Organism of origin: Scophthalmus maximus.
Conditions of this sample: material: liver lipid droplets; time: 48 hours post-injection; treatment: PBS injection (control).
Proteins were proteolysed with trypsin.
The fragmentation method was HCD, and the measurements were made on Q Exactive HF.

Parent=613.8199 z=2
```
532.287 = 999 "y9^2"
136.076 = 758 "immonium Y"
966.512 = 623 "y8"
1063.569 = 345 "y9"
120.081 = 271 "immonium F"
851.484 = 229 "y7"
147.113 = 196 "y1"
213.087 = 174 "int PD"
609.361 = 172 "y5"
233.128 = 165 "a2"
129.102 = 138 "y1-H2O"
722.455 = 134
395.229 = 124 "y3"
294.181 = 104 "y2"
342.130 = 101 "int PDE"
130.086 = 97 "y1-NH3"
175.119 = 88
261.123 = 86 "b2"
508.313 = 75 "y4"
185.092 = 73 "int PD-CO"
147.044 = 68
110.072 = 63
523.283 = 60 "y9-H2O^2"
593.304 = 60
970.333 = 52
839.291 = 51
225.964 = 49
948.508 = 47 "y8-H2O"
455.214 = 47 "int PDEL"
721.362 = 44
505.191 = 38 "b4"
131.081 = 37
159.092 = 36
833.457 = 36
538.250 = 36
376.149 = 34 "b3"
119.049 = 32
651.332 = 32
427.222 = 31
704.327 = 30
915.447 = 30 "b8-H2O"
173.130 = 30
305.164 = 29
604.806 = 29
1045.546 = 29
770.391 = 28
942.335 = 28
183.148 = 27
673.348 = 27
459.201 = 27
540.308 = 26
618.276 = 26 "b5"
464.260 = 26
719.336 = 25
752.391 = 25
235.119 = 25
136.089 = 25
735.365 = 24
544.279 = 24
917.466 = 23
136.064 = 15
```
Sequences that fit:
1. YPDELTLTFK	confident, 99%
Modified residues: none | Monoisotopic mass: 1225.6231 Da | Matched intensity: 79% | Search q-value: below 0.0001 | Observed mass: 1225.625 Da | Residues whose order the peaks leave open: none